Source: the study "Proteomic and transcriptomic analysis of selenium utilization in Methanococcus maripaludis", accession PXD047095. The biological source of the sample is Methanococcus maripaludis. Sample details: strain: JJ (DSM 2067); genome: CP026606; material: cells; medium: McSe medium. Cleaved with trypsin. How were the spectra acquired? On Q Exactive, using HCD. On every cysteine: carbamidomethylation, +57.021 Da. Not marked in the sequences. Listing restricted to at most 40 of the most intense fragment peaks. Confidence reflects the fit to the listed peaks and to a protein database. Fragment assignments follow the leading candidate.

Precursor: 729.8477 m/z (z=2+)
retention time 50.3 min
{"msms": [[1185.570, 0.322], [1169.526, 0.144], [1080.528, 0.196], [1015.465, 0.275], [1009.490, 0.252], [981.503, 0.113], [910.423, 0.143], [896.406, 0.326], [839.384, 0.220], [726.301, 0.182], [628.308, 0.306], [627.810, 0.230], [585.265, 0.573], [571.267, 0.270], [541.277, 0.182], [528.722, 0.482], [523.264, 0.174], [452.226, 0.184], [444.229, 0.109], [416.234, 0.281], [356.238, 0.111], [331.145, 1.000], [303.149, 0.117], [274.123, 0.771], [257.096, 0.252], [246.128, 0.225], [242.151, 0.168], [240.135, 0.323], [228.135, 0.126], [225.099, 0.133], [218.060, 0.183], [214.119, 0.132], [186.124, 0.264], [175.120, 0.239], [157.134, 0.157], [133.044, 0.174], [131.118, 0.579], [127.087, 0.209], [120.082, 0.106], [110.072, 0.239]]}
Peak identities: 110.072 (imm H) | 133.044 (imm C(cam)) | 218.060 (int. CG) | 225.099 (int. SH) | 228.135 (int. QV) | 246.128 (a2) | 274.123 (b2) | 303.149 (a3) | 331.145 (b3) | 416.234 (a4) | 444.229 (b4) | 452.226 (int. QVSH) | 523.264 (y5-H2O) | 541.277 (y5) | 585.265 (b10++) | 628.308 (y6) | 1015.465 (y9) | 1169.526 (b10) | 1185.570 (y11)
Best candidate: ICGICQVSHNLAS 0.99
Elemental formula: C59H99N19O20S2 | Precursor error: +3.6 ppm | Matched intensity: 53% | Measured neutral mass: 1457.681 Da